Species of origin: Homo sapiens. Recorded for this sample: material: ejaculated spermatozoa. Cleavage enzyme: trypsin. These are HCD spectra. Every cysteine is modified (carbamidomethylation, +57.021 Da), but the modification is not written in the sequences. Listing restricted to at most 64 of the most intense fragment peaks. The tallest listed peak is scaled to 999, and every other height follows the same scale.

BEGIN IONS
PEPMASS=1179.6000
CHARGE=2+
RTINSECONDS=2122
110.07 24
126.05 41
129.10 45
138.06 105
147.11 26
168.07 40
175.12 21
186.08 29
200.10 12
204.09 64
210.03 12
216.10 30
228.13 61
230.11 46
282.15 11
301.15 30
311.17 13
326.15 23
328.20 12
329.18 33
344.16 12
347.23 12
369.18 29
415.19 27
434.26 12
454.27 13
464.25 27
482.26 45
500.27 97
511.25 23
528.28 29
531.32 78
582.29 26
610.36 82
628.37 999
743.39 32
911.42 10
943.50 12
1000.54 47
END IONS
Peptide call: LNTQAASNQTSQLGSIDPPSSLK selected as M+1
How sure: 80%
Other candidates: nothing close
Fragment ions:
y_6+: 628.37
y_6-H2O+: 610.36
y_5+: 531.32
b_2+: 228.13
y_10+: 1000.54
internal-TQ: 230.11
internal-PPSSL: 482.26
y_1-H2O+: 129.10
b_3+: 329.18
y_7+: 743.39
internal-TQA: 301.15
internal-NT: 216.10
internal-PPSS: 369.18
b_5+: 528.28
internal-NTQA: 415.19
b_6-NH3+: 582.29
y_1+: 147.11
b_5-NH3+: 511.25
internal-NTQ-H2O: 326.15
b_3-H2O+: 311.17
y_4+: 434.26
y_3+: 347.23
y_9+: 943.50
internal-QA: 200.10
internal-NTQ: 344.16
internal-PPS: 282.15
b_9-NH3+: 911.42